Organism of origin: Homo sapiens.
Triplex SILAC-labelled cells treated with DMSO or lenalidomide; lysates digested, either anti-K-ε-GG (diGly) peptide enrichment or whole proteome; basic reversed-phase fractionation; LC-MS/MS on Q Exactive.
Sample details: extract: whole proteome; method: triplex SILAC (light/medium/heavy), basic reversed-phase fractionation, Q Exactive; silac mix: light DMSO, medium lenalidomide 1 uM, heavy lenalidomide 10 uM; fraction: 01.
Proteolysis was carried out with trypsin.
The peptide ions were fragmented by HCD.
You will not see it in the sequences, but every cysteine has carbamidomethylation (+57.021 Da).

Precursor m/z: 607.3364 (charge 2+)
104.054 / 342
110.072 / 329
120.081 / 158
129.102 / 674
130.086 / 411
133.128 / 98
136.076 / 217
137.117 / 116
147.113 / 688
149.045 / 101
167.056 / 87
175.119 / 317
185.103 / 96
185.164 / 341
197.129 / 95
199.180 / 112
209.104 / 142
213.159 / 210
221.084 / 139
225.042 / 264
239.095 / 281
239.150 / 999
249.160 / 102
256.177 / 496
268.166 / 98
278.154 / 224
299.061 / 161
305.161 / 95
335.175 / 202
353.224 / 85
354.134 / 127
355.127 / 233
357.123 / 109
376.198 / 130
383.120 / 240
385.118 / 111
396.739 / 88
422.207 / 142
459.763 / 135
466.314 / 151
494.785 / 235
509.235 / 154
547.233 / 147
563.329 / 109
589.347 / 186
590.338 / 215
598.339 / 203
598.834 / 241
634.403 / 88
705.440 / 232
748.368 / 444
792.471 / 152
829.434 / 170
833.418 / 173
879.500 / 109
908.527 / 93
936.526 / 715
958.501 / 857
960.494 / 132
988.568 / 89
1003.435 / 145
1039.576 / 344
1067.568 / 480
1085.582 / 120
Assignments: Imm-M = 104.054, y1-H2O = 129.102, y1-NH3 = 130.086, y1 = 147.113, b2-NH3 = 239.150, b2 = 256.177, y2 = 278.154, y3 = 335.175, b8^2+ = 396.739, y4 = 422.207, b10-H2O^2+ = 459.763, b4 = 466.314, y5 = 509.235, precursor-H2O^2+ = 598.339, b6 = 634.403, b7 = 705.440, y8 = 748.368, b8 = 792.471, b9 = 879.500, a10 = 908.527, b10 = 936.526, y10 = 958.501, a11 = 1039.576, b11 = 1067.568
Possible identities:
1) VRPLPAASSGMK (0.90)
Monoisotopic mass: 1212.6649 Da | Matched intensity: 56% | Bond coverage: 8 of 11 | Protein match: Cytospin-B (SPECC1, Q5M775) | Organism: Homo sapiens | Precursor neutral mass: 1212.658 Da | Order not fixed by the main ion series: V1-R2, P3-L4, P5-A6